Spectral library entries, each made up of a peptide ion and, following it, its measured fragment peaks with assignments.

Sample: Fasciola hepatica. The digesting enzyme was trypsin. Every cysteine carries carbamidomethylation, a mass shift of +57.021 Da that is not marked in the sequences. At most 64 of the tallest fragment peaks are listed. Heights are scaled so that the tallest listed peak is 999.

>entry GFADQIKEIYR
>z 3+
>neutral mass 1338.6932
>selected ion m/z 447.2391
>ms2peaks
#1 120.080: 141 (F immonium)
#2 129.105: 68
#3 136.075: 43 (Y immonium)
#4 157.093: 39
#5 177.097: 146
#6 177.107: 189
#7 205.101: 137 (b2)
#8 219.149: 51
#9 223.087: 45
#10 315.126: 94
#11 317.182: 56
#12 338.186: 69 (y2)
#13 343.010: 206
#14 343.027: 146
#15 359.858: 59
#16 393.166: 75
#17 429.144: 59
#18 429.199: 107
#19 431.086: 261
#20 432.235: 56
#21 451.269: 81 (y3)
#22 466.273: 69 (y7-H2O++)
#23 532.804: 99
#24 539.312: 42
#25 559.299: 52 (y9-H2O++)
#26 566.547: 42
#27 568.318: 497 (y9++)
#28 580.306: 253 (y4)
#29 708.377: 56
#30 708.404: 171 (y5)
#31 730.396: 157
#32 731.390: 35
#33 798.480: 51
#34 821.480: 175 (y6)
#35 831.437: 191
#36 832.451: 55
#37 848.293: 26
#38 856.124: 82
#39 868.495: 26
#40 869.776: 55
#41 876.445: 26
#42 932.513: 94 (y7-NH3)
#43 1064.558: 197 (y8)
#44 1078.566: 64
#45 1135.594: 999 (y9)
Est. probability: 0.99

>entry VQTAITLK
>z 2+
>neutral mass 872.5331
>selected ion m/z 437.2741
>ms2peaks
#1 117.103: 28
#2 147.113: 11 (y1)
#3 175.118: 16
#4 183.109: 22
#5 185.171: 11
#6 200.144: 14
#7 201.127: 36
#8 211.108: 67 (b2-NH3)
#9 228.134: 162 (b2)
#10 229.116: 120
#11 260.200: 16 (y2)
#12 286.165: 20
#13 303.167: 25
#14 303.179: 39
#15 322.695: 25
#16 329.188: 36 (b3)
#17 342.205: 95
#18 361.246: 53 (y3)
#19 378.737: 42 (y7-H2O++)
#20 387.228: 39 (int TAIT)
#21 387.742: 39 (y7++)
#22 395.269: 50
#23 413.273: 19
#24 414.207: 17
#25 419.754: 25
#26 423.266: 18
#27 428.271: 210 (precursor-H2O++)
#28 428.747: 17
#29 432.224: 288
#30 441.270: 47
#31 474.332: 36 (y4)
#32 531.270: 104
#33 531.291: 157
#34 531.309: 72
#35 545.348: 14
#36 545.369: 47 (y5)
#37 545.388: 14
#38 549.291: 14
#39 570.303: 14
#40 610.362: 12
#41 628.382: 17
#42 628.419: 22
#43 644.353: 115
#44 644.374: 309
#45 645.414: 14
#46 646.416: 999 (y6)
#47 647.367: 36
#48 676.407: 17
#49 709.297: 14
#50 737.430: 39
#51 739.441: 22
#52 741.394: 11
#53 756.427: 16
#54 756.476: 30 (y7-H2O)
#55 757.434: 56
#56 757.468: 70
#57 759.373: 67
#58 759.398: 209
#59 759.425: 61
#60 759.437: 31
#61 773.453: 19
#62 774.468: 84 (y7)
#63 774.493: 33
#64 872.484: 332
Est. probability: 0.99

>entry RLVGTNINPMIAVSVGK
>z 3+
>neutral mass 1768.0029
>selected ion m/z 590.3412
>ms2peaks
#1 130.068: 28
#2 201.105: 33
#3 204.132: 29 (y2)
#4 228.134: 28
#5 229.102: 30
#6 342.180: 54
#7 369.259: 85 (b3)
#8 377.730: 27 (b7++)
#9 390.233: 89 (y4)
#10 413.222: 59 (int PMIA)
#11 426.281: 35 (b4)
#12 451.257: 123 (y9++)
#13 451.275: 49
#14 489.307: 59 (y5)
#15 527.329: 84 (b5)
#16 560.335: 145 (y6)
#17 560.364: 36
#18 561.349: 29
#19 597.351: 29
#20 599.317: 38 (int PMIAVS)
#21 613.372: 69 (a6)
#22 620.329: 32
#23 641.345: 104
#24 641.372: 999 (b6)
#25 673.406: 68
#26 673.426: 110 (y7)
#27 673.441: 33
#28 674.426: 156
#29 726.451: 82
#30 726.478: 33
#31 727.479: 45
#32 754.446: 98 (b7)
#33 754.469: 374
#34 755.457: 130
#35 804.464: 31 (y8)
#36 805.463: 73
#37 805.487: 32
#38 823.478: 51
#39 840.497: 35 (a8)
#40 851.477: 50 (b8-NH3)
#41 868.468: 54
#42 868.499: 81 (b8)
#43 868.505: 493
#44 869.498: 169
#45 869.533: 42
#46 901.518: 381 (y9)
#47 902.511: 465
#48 902.565: 28
#49 903.535: 112
#50 930.466: 29
#51 966.554: 49
#52 971.533: 38
#53 981.513: 55
#54 1015.552: 59 (y10)
#55 1016.559: 90
#56 1016.590: 45
#57 1026.529: 93
#58 1057.623: 29
#59 1097.611: 27
#60 1180.185: 36
#61 1524.743: 27
#62 1556.856: 68
#63 1752.986: 204
#64 1770.013: 60
Est. probability: 0.99

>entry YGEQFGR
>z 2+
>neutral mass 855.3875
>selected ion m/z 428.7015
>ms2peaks
#1 136.074: 418 (Y immonium)
#2 201.126: 39
#3 207.112: 59
#4 221.094: 256 (b2)
#5 232.137: 39 (y2)
#6 238.139: 44
#7 299.121: 39
#8 329.180: 158
#9 329.195: 215
#10 350.141: 176 (b3)
#11 369.833: 108
#12 379.201: 237 (y3)
#13 420.194: 117 (precursor-NH3++)
#14 490.238: 59 (y4-NH3)
#15 507.257: 400 (y4)
#16 560.315: 117
#17 622.292: 98
#18 636.303: 274 (y5)
#19 637.286: 59
#20 657.354: 217
#21 657.398: 98
#22 675.308: 59 (y6-H2O)
#23 693.324: 675 (y6)
#24 693.366: 117
#25 856.400: 999
Est. probability: 0.98

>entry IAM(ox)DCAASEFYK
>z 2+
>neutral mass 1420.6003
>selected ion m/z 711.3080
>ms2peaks
#1 129.109: 125
#2 133.085: 165
#3 147.113: 248 (y1)
#4 157.134: 165 (a2)
#5 185.130: 166 (b2)
#6 202.050: 124
#7 217.086: 124
#8 263.069: 330
#9 270.099: 94
#10 310.179: 454 (y2)
#11 311.165: 124
#12 332.164: 373 (b3)
#13 334.110: 165
#14 423.096: 165
#15 447.188: 413 (b4)
#16 457.241: 330 (y3)
#17 568.288: 135
#18 586.268: 207
#19 587.243: 330
#20 619.265: 289
#21 619.746: 235
#22 660.358: 289
#23 673.299: 620
#24 673.317: 414 (y5)
#25 673.341: 206
#26 702.303: 207 (precursor-H2O++)
#27 744.355: 950 (y6)
#28 749.284: 206 (b7)
#29 791.395: 270
#30 815.372: 330
#31 815.395: 506 (y7)
#32 975.393: 290
#33 975.427: 999 (y8)
#34 1007.464: 537
#35 1007.508: 710
#36 1008.535: 206
#37 1090.409: 248
#38 1090.449: 908 (y9)
#39 1090.471: 545
#40 1090.493: 578
#41 1112.466: 187
#42 1173.469: 125
#43 1237.464: 702
#44 1237.473: 702 (y10)
#45 1237.516: 413
#46 1244.535: 83
#47 1244.547: 259
#48 1308.514: 619
#49 1308.525: 311 (y11)
#50 1309.574: 94
#51 1318.594: 83
#52 1357.625: 631
#53 1421.652: 927
Est. probability: 0.99

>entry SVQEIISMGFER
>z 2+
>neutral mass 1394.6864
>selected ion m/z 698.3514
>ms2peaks
#1 159.118: 118
#2 240.106: 79
#3 258.105: 163
#4 315.170: 237 (b3)
#5 326.158: 118
#6 326.176: 237
#7 343.197: 119
#8 371.193: 99 (int QEI)
#9 426.195: 118 (b4-H2O)
#10 442.276: 118
#11 444.202: 178 (b4)
#12 444.217: 158
#13 483.276: 79
#14 508.236: 138
#15 508.264: 197
#16 539.286: 163 (b5-H2O)
#17 557.292: 283 (b5)
#18 581.349: 90
#19 597.321: 84
#20 625.277: 124
#21 639.297: 316 (y5)
#22 644.258: 84
#23 655.346: 110
#24 670.364: 99 (b6)
#25 684.328: 79
#26 684.370: 218
#27 686.373: 104
#28 693.346: 79
#29 708.329: 79
#30 725.401: 99
#31 726.301: 178
#32 726.332: 501 (y6)
#33 726.359: 138
#34 741.419: 95
#35 743.430: 79
#36 757.387: 79
#37 783.416: 336
#38 796.442: 99
#39 797.424: 138
#40 804.424: 79
#41 839.372: 197
#42 839.405: 999 (y7)
#43 839.431: 656
#44 891.441: 79
#45 912.456: 169
#46 952.477: 375 (y8)
#47 952.524: 237
#48 953.501: 183
#49 1009.487: 237
#50 1009.520: 208
#51 1009.539: 296
#52 1042.546: 80
#53 1081.521: 221 (y9)
#54 1081.557: 158
#55 1081.602: 138
#56 1082.542: 85
#57 1124.540: 84
#58 1125.554: 138
#59 1191.586: 287 (y10-H2O)
#60 1192.562: 164 (y10-NH3)
#61 1209.616: 237 (y10)
#62 1334.642: 104
#63 1455.700: 158
#64 1702.836: 163
Est. probability: 0.99